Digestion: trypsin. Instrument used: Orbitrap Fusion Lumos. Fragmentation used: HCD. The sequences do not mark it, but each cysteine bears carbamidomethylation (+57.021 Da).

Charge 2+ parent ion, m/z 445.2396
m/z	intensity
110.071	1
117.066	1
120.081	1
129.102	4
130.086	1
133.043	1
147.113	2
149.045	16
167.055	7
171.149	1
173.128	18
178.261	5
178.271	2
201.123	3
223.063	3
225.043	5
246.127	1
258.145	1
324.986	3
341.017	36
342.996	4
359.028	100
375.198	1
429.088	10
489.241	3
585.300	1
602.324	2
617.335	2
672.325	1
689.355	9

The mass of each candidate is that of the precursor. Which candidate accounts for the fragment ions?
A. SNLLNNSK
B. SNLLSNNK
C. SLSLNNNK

It's C: SLSLNNNK. Matching b and y ions: 1 for A, 2 for B and 6 for C.

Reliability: very strong
Fragment annotation: 129.102 is y1-H2O | 130.086 is y1-NH3 | 147.113 is y1 | 173.128 is a2 | 201.123 is b2 | 375.198 is y3 | 489.241 is y4 | 585.300 is y5-NH3 | 602.324 is y5 | 672.325 is y6-NH3 | 689.355 is y6